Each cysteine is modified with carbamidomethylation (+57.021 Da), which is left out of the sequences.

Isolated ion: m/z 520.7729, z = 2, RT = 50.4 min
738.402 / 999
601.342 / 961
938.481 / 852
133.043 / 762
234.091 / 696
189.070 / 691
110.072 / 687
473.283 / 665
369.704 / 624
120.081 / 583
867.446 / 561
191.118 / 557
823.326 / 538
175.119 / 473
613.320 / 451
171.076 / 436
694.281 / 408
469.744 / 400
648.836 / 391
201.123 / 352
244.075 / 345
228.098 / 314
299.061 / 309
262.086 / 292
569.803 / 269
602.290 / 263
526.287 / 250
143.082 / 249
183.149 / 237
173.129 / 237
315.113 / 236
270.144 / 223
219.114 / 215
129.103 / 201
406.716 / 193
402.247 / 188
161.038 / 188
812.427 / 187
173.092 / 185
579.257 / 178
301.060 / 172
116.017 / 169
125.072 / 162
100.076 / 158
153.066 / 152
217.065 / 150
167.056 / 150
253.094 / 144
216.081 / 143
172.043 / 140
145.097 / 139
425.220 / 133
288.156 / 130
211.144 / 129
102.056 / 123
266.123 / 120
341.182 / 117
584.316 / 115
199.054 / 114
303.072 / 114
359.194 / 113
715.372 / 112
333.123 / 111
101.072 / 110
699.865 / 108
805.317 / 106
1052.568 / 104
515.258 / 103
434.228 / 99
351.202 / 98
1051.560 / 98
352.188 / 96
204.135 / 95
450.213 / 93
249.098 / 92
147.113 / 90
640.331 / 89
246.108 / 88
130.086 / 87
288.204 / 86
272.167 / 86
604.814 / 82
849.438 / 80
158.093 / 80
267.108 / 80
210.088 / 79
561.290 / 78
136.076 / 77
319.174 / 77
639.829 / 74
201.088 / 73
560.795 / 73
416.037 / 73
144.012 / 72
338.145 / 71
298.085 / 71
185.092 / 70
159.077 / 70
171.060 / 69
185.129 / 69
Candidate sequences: {"EVPLSGAPDR": 0.90}
Precursor error: +1.4 ppm
Cleavages seen: 5 of 9
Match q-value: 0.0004
Protein: LIM domain only protein 7 (LMO7, Q8WWI1)
Taxon: Homo sapiens
Fragment annotation: 175.119 y1 | 201.123 a2 | 602.290 y6 | 526.287 b5 | 406.716 y8²⁺ | 812.427 y8 | 102.056 a1 | 715.372 y7 | 515.258 y5 | 158.093 y1-NH3
Probably co-isolated: AFEDEMSGR, 2+, precursor 521.22. Ions: 219.114 b2 | 319.174 y3 | 450.213 y4 | 579.257 y5 | 694.281 y6 | 823.326 y7

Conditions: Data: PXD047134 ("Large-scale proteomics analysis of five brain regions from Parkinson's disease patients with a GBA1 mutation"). The sample derives from Homo sapiens. Experimental condition: material: brain tissue; clinical group: idiopathic Parkinson's disease. The digesting enzyme was trypsin. The mass spectrometer used was Q Exactive HF, with HCD as the fragmentation method.